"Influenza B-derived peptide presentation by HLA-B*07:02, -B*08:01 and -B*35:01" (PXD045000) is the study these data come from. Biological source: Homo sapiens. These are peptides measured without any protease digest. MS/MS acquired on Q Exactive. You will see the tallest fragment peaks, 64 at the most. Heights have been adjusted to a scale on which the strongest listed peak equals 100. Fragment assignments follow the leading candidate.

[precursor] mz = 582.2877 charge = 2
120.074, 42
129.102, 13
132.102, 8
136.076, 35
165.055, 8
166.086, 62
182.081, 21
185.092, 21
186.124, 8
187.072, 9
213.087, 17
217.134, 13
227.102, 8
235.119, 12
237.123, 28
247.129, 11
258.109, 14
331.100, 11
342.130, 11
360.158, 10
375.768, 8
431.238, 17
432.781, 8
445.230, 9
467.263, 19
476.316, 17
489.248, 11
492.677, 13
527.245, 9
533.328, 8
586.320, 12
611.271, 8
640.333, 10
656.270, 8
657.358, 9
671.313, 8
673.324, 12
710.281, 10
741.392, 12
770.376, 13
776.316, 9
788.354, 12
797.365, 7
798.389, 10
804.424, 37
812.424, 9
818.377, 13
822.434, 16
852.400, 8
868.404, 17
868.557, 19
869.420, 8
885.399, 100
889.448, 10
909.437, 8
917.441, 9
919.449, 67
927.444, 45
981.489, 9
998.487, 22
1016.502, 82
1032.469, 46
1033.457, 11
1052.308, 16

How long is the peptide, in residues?
Length: 11 residues.

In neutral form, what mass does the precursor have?
In daltons, 1162.561, from (m/z − 1.00728) × 2.

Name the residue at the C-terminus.
Phenylalanine (F)

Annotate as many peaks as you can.
166.086: y1, 927.444: b9, 804.424: y8-H2O, 237.123: y2, 998.487: b10, 185.092: a2, 213.087: b2, 822.434: y8, 258.109: GEA internal, 741.392: b7, 342.130: b3, 798.389: b8, 640.333: b6, 527.245: b5, 909.437: b9-H2O

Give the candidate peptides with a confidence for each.
* DPEGKITGEAF, probability 0.99

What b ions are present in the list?
b2, b3, b5, b6, b7, b8, b9 and b10.